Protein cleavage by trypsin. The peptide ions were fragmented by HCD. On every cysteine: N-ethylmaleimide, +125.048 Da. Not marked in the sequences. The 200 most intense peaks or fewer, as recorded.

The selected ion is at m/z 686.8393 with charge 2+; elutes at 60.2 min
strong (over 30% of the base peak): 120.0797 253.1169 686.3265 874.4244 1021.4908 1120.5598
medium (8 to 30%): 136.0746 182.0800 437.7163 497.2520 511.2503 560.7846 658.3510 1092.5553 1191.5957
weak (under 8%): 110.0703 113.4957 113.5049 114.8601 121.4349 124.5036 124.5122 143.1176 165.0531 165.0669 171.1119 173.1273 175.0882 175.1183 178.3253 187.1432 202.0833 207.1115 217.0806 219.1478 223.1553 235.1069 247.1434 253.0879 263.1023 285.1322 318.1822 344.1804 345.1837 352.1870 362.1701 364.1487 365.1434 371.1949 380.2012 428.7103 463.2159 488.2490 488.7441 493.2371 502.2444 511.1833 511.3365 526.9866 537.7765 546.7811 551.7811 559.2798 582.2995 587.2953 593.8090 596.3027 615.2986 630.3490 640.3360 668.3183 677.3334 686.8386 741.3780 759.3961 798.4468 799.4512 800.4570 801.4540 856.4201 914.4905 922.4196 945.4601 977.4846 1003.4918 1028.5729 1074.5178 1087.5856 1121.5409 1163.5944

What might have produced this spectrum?
1. VRDTSVTDFVAY 99%

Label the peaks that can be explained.
182.0800 → y1
253.1169 → y2
352.1870 → y3
559.2798 → b5
658.3510 → b6
759.3961 → b7
380.2012 → b7++
874.4244 → b8
437.7163 → b8++
1021.4908 → b9
511.2503 → b9++
1120.5598 → b10
560.7846 → b10++
1191.5957 → b11
596.3027 → b11++
235.1069 → y2-H2O
640.3360 → b6-H2O
741.3780 → b7-H2O
371.1949 → b7-H2O++
856.4201 → b8-H2O
428.7103 → b8-H2O++
1003.4918 → b9-H2O
502.2444 → b9-H2O++
551.7811 → b10-H2O++
587.2953 → b11-H2O++
1163.5944 → a11
686.8386 → prec++
143.1176 → internal-VA-CO
171.1119 → internal-VA
217.0806 → internal-DT
219.1478 → internal-FV-CO
247.1434 → internal-FV
263.1023 → internal-DF
318.1822 → internal-FVA
362.1701 → internal-DFV
364.1487 → internal-TDF
463.2159 → internal-VTDF
120.0797 → imm(F)
136.0746 → imm(Y)

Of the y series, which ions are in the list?
y1, y2 and y3.

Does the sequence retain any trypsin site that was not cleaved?
The number of missed sites is 1: after R2.

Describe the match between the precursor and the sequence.
Theoretical m/z 686.8408; mass error -2.2 ppm.

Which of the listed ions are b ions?
b5, b6, b7, b8, b9, b10 and b11.